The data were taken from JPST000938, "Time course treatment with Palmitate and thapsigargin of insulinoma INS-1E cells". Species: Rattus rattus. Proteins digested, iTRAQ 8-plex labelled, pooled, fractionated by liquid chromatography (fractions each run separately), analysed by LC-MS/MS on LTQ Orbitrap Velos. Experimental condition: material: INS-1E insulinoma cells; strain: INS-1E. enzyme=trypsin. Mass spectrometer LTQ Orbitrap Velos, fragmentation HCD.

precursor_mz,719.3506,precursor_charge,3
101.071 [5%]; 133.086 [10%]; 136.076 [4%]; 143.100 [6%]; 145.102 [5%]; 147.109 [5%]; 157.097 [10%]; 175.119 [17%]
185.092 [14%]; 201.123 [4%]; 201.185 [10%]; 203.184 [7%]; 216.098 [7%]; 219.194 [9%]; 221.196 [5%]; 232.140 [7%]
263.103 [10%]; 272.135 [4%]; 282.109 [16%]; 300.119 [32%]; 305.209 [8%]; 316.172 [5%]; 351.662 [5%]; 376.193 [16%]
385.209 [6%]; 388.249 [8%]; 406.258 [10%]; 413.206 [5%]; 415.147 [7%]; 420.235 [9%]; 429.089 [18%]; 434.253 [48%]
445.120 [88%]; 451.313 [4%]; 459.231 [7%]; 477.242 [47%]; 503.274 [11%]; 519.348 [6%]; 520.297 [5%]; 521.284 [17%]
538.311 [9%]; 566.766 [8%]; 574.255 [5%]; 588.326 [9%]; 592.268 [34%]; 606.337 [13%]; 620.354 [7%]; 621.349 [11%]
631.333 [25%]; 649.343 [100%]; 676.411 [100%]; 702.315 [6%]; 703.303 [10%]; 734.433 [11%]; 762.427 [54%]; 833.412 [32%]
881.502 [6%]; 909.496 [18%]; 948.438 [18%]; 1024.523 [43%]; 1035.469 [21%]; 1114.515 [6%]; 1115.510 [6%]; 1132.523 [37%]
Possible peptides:
* [iTRAQ8plex]-ESQLFDPSDLQDTSNR	near certain
Mass error: -1.7 ppm; Bond coverage: 13 of 15; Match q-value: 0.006; From protein: LIM and calponin homology domains 1 (Limch1, A0A8I5XVC5); Position in protein: 96-111; Measured neutral mass: 2155.030 Da; Order taken from the database: L10-Q11, S14-N15
Assigned peaks:
- 101.07: imm Q
- 157.10: internal PS-CO
- 175.12: y1
- 185.09: internal PS
- 216.10: internal SQ
- 263.10: internal FD
- 272.14: y2-NH3
- 282.11: internal DPS-H2O
- 300.12: internal DPS
- 305.21: tag ion
- 351.66: y6-H2O^2
- 376.19: y3
- 406.26: a1
- 413.21: internal PSDL
- 415.15: internal DPSD
- 434.25: b1
- 459.23: y4-H2O
- 477.24: y4
- 503.27: b2-H2O
- 521.28: b2
- 566.77: y10^2
- 574.26: y5-H2O
- 592.27: y5
- 621.35: a3
- 631.33: b3-H2O
- 649.34: b3
- 702.32: y6-H2O
- 703.30: y6-NH3
- 734.43: a4
- 762.43: b4
- 833.41: y7
- 881.50: a5
- 909.50: b5
- 948.44: y8
- 1024.52: b6
- 1035.47: y9
- 1114.52: y10-H2O
- 1115.51: y10-H2O iso1
- 1132.52: y10